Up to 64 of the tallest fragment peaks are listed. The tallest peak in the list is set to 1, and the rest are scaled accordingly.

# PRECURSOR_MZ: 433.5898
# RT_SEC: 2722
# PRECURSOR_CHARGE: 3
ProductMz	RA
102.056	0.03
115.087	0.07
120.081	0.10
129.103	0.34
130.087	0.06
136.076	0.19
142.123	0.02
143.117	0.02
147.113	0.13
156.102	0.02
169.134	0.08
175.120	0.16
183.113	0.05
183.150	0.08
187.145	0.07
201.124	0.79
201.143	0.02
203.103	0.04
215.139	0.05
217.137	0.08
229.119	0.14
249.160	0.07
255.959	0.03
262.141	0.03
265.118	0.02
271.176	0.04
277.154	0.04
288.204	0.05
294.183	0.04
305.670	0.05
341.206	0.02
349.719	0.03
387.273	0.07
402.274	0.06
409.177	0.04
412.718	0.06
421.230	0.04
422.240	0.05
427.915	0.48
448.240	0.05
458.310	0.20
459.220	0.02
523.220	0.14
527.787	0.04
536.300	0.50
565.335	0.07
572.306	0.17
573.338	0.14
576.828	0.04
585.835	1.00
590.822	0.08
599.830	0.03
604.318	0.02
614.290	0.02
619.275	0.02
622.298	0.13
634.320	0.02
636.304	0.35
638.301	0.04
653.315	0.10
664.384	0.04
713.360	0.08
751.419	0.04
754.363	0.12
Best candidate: KVNREVDAVLR (0.99)
Modified residues: none | Elemental formula: C55H99N19O17 | Monoisotopic mass: 1297.7466 Da | Precursor mass error: +0.7 ppm | Matched intensity: 53% | Protein's organism: Mus musculus | Stretches of unproven order: N3-V6
Labelled peaks: 102.056 is imm. E; 175.120 is y1; 201.124 is EV-CO internal; 229.119 is EV internal; 271.176 is y2-NH3; 288.204 is y2; 305.670 is b5-NH3^2; 387.273 is y3; 412.718 is b7-NH3^2; 421.230 is b7^2; 427.915 is p-NH3^3; 448.240 is b8-NH3^2; 458.310 is y4; 527.787 is y9-NH3^2; 536.300 is y9^2; 573.338 is y5; 576.828 is y10-H2O^2; 585.835 is y10^2

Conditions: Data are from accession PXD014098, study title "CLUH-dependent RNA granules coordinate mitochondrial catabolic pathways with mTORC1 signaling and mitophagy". Sample origin: Mus musculus. Enzyme: trypsin. The measurements used Q Exactive as the mass spectrometer and HCD for fragmentation.